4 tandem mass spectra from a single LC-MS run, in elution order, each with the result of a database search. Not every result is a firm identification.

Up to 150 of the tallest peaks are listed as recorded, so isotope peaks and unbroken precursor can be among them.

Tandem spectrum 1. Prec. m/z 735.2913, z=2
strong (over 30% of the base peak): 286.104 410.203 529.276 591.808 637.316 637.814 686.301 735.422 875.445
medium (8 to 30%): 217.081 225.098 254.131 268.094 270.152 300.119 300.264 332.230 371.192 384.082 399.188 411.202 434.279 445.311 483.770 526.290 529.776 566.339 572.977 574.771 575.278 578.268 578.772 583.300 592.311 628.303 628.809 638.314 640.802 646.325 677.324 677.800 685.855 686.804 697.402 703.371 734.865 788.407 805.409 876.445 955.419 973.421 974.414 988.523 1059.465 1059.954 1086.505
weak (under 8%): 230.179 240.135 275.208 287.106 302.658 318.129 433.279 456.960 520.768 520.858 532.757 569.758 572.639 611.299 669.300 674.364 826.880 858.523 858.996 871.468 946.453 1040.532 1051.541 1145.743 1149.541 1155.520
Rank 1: SES[Phospho]LSNC[Carbamidomethyl]S[Phospho]IGKK
Est. probability: 98%
Competing matches: none close
Backbone bonds with an ion: 6 of 11; Neutral mass: 1468.568 Da
Identified fragments:
ion	m/z
b2	217.081
y2	275.208
b3-H3PO4	286.104
b3-H3PO4 13C	287.106
y3	332.230
b3	384.082
b4-H3PO4	399.188
y4	445.311
y10-H3PO4^2	578.268
y10-H3PO4^2 13C	578.772
y6-H3PO4	674.364
p-H3PO4^2	686.301
p-H3PO4^2 13C	686.804
y7-H3PO4	788.407
y8-H3PO4	875.445
y8-H3PO4 13C	876.445
y8-H2O	955.419
y8	973.421
y9-H3PO4	988.523
y9	1086.505
y10-H3PO4	1155.520

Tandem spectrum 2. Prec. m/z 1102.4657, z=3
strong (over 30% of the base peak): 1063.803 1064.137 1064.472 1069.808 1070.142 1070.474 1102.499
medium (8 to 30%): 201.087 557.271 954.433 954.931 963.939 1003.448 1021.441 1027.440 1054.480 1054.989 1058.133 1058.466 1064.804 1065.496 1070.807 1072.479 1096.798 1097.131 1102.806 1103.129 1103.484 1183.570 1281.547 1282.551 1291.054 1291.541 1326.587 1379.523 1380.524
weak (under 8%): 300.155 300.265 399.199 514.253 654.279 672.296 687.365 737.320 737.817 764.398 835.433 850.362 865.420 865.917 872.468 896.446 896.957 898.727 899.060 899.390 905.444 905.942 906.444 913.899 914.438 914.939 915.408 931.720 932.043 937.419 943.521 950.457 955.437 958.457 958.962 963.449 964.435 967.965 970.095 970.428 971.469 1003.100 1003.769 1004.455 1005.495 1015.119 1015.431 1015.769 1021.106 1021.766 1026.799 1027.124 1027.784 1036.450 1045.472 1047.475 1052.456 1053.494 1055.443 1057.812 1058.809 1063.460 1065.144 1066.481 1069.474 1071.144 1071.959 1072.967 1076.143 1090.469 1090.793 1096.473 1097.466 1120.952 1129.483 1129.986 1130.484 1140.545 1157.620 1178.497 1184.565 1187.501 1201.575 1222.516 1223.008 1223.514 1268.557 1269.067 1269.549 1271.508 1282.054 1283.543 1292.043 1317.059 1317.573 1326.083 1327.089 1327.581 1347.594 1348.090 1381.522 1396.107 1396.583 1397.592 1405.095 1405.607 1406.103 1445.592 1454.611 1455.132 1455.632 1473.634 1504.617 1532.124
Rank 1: EAVVDLHADDS[Phospho]RISEDETERNGDDGTHDK
Est. probability: 50%
Competing matches: EAVVDLHADDSRIS[Phospho]EDETERNGDDGTHDK - 45%
Neutral mass: 3304.375 Da
Identified fragments for the first candidate:
ion	m/z
b2	201.087
b3	300.155
y3	399.199
b5	514.253
y5	557.271
y6-H2O	654.279
y6	672.296
y13^2	737.320
y13^2 13C	737.817
b7	764.398
b8	835.433
b15-H2O^2	850.362
b9	950.457
b10-H2O	1047.475
b10	1065.496
p-H3PO4^3	1069.808
p-H3PO4^3 13C	1070.142
p-H3PO4^3 13C2	1070.474
p-H3PO4^3 13C3	1070.807
y19-H3PO4^2	1071.959
b19^2	1096.473
y19^2	1120.952
y20-H3PO4^2	1129.483
y20-H3PO4^2 13C	1129.986
y20-H3PO4^2 13C2	1130.484
y20^2	1178.497
b21-H2O^2	1222.516
b21-H2O^2 13C	1223.008
b21-H2O^2 13C2	1223.514
b23-H3PO4^2	1268.557
b23-H3PO4^2 13C	1269.067
y22^2	1271.508
y23-H3PO4^2	1291.054
b24-H3PO4^2	1326.083
b24-H3PO4^2 13C	1326.587
b24-H3PO4^2 13C2	1327.089
b24-H3PO4^2 13C3	1327.581
y24-H3PO4^2	1347.594
y24-H3PO4^2 13C	1348.090
y24^2	1396.583
b26-H3PO4^2	1405.095
b26-H3PO4^2 13C	1405.607
b26-H3PO4^2 13C2	1406.103
b26-NH3^2	1445.592
y26-H3PO4^2	1454.611
y13	1473.634

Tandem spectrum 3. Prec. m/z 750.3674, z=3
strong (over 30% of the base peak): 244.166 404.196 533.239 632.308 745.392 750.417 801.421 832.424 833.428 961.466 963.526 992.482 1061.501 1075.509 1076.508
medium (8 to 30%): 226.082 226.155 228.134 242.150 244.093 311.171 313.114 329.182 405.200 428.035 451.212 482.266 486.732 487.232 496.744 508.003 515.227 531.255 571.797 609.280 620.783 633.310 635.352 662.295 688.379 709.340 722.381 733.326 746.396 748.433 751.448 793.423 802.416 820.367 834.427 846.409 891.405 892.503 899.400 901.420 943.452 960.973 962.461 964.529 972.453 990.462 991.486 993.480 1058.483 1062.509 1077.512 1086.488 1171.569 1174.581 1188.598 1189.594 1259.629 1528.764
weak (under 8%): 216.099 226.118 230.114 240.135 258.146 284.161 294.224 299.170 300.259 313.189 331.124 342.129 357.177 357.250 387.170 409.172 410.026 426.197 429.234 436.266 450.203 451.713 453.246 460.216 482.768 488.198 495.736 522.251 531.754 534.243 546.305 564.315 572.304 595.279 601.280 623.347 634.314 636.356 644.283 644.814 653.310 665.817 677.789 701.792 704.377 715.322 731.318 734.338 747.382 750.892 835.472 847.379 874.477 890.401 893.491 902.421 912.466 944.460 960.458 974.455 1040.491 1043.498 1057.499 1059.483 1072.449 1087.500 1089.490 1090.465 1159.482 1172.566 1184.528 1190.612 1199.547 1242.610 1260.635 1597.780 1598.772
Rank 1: VAASPKS[Phospho]PTAALNESLVEC[Carbamidomethyl]PK
Est. probability: 85%
Competing matches: VAAS[Phospho]PKSPTAALNESLVEC[Carbamidomethyl]PK - 15%
Backbone bonds with an ion: 14 of 20; Neutral mass: 2248.080 Da
Identified fragments for the first candidate:
ion	m/z
int(NE-CO)	216.099
int(NE-H2O)	226.082
y2-H2O	226.155
int(LN)	228.134
int(AAS)	230.114
b3	242.150
int(NE)	244.093
y2	244.166
int(ALN)	299.170
b4-H2O	311.171
int(NES-H2O)	313.114
int(SPK)	313.189
b4	329.182
int(NES)	331.124
int(LNE)	357.177
y3-NH3	387.170
y3	404.196
y3 13C	405.200
int(ESLV)	429.234
b9-H2O^2	451.212
b9-H2O^2 13C	451.713
b9^2	460.216
b11-H3PO4^2	482.266
b11-H3PO4^2 13C	482.768
b10-H2O^2	486.732
b10-H2O^2 13C	487.232
b10^2	495.736
y4-H2O	515.227
b11-H2O^2	522.251
b11^2	531.255
b11^2 13C	531.754
y4	533.239
y4 13C	534.243
b7-H3PO4	623.347
y5	632.308
y5 13C	633.310
y5 13C2	634.314
b13^2	644.814
int(PKS[Phospho]PTA)	662.295
b14^2	709.340
y6	745.392
y6 13C	746.396
y7	832.424
y7 13C	833.428
y7 13C2	834.427
b9-H2O	901.420
b9-H2O 13C	902.421
y8-H2O	943.452
y8-H2O 13C	944.460
y8	961.466
y8 13C	962.461
b11-H3PO4	963.526
b11-H3PO4 13C	964.529
b10-H2O	972.453
b10	990.462
b11-H2O	1043.498
y9-H2O	1057.499
y9-NH3	1058.483
y9-NH3 13C	1059.483
b11	1061.501
b11 13C	1062.509
y9	1075.509
y9 13C	1076.508
y9 13C2	1077.512
y10-NH3	1171.569
y10-NH3 13C	1172.566
b12	1174.581
y10	1188.598
y10 13C	1189.594
y11-NH3	1242.610
y11	1259.629
y11 13C	1260.635
y14	1528.764
y15-H3PO4	1597.780
y15-H3PO4 13C	1598.772

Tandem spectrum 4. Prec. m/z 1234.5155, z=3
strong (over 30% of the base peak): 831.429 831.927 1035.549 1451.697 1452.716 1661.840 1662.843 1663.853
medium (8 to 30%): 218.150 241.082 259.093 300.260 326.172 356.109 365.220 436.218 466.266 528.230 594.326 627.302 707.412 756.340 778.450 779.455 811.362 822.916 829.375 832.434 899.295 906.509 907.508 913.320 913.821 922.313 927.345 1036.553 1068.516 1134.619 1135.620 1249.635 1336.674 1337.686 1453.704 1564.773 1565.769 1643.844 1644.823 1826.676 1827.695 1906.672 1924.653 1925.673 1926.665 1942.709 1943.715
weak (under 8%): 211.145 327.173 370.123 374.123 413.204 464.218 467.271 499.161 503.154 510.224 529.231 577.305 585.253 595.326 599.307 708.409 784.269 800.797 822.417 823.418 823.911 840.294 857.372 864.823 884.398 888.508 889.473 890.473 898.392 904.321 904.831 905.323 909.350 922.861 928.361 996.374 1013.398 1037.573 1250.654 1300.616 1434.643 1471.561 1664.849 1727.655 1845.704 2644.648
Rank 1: EEKES[Phospho]PFS[Phospho]SEEEEEDVPLDSDVEQALQTFAK
Est. probability: 60%
Competing matches: EEKES[Phospho]PFSS[Phospho]EEEEEDVPLDSDVEQALQTFAK - 40%
Neutral mass: 3700.525 Da
Identified fragments for the first candidate:
ion	m/z
int(PL)	211.145
y2	218.150
b2-H2O	241.082
b2	259.093
int(PLD)	326.172
int(PLD) 13C	327.173
int(EED-H2O)	356.109
y3	365.220
int(EED)	374.123
int(PLDS)	413.204
y4	466.266
y4 13C	467.271
int(PFS[Phospho]S)	499.161
int(PLDSD)	528.230
int(PLDSD) 13C	529.231
y5-NH3	577.305
b5-H3PO4	585.253
y5	594.326
y5 13C	595.326
int(PLDSDV)	627.302
y6	707.412
y6 13C	708.409
y7	778.450
y7 13C	779.455
y15-H2O^2	822.417
y15-NH3^2	822.916
y15-NH3^2 13C	823.418
b7-H3PO4	829.375
y15^2	831.429
y15^2 13C	831.927
y15^2 13C2	832.434
b14-H3PO4^2	864.823
y8-NH3	889.473
y8-NH3 13C	890.473
y8	906.509
y8 13C	907.508
b7-H2O	909.350
b7	927.345
b8-H3PO4	996.374
y9	1035.549
y9 13C	1036.553
y10	1134.619
y10 13C	1135.620
y11	1249.635
y12	1336.674
y12 13C	1337.686
y13	1451.697
y14	1564.773
y14 13C	1565.769
y15-H2O	1643.844
y15-NH3	1644.823
y15	1661.840
y15 13C	1662.843
y15 13C2	1663.853
y15 13C3	1664.849
b16-H3PO4	1942.709
b16-H3PO4 13C	1943.715

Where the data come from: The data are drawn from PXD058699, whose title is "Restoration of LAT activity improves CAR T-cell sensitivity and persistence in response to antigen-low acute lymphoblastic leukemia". Material from Homo sapiens was analysed. Experimental condition: strain: Jurkat (CD22BBz CAR clone) co-incubated with NALM6; material: cells; time: 15 min co-incubation; extract: phosphopeptides (TiO2 and Fe-NTA enrichment); fraction: high pH fraction 5. Protease: trypsin. Fragmentation: HCD; instrument: Q Exactive HF-X.